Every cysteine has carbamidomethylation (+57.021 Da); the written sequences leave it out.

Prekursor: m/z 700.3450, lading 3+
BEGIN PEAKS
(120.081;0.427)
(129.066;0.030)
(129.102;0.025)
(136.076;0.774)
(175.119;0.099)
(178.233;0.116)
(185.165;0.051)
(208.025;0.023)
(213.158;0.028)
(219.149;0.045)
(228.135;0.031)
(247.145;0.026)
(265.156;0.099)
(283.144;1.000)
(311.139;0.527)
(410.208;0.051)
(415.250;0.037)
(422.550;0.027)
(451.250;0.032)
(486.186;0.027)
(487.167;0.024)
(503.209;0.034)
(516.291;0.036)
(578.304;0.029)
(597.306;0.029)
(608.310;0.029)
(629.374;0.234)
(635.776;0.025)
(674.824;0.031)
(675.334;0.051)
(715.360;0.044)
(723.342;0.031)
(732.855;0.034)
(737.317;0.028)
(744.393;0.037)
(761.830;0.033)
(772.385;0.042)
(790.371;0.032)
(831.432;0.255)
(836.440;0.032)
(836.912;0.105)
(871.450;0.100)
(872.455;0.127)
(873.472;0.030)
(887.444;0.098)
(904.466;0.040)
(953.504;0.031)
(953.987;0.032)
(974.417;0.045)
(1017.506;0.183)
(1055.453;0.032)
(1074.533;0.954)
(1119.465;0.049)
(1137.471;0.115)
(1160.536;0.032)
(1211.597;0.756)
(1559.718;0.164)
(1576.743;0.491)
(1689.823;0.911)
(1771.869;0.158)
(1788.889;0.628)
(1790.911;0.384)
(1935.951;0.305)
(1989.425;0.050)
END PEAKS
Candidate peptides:
1. YFVINNHHGWSDLNVQR | near certain, 99%
Elemental formula: C95H135N29O26; Error: -0.1 ppm; Intensity explained: 81%; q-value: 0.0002; Source protein: Protein farnesyltransferase/geranylgeranyltransferase type-1 subunit alpha (LOC113498340, A0A7E5W1G5); Observed mass: 2098.013 Da
What each peak is: 120.08 imm. F; 136.08 imm. Y; 175.12 y1; 185.17 internal VI-CO; 213.16 internal VI; 219.15 internal FV-CO; 228.14 internal IN; 247.15 internal FV; 283.14 a2; 311.14 b2; 410.21 b3; 503.21 internal NNHH; 516.29 y4; 629.37 y5; 674.82 y11(2+); 723.34 y12-NH3(2+); 744.39 y6; 831.43 y7; 836.91 y14-NH3(2+); 1017.51 y8; 1074.53 y9; 1211.60 y10; 1559.72 y13-NH3; 1576.74 y13; 1689.82 y14; 1771.87 y15-NH3; 1788.89 y15; 1935.95 y16

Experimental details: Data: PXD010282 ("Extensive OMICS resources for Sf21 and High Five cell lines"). Species in the dataset: Spodoptera frugiperda and Trichoplusia ni. Recorded for this sample: strain: High Five; material: cells; extract: tryptic peptides, high pH reversed-phase prefractionated; method: MaxQuant Andromeda peak list, HCD FTMS. The sample was digested using trypsin. Multiply charged fragments may be listed at their singly charged m/z, since the data were charge-deconvoluted.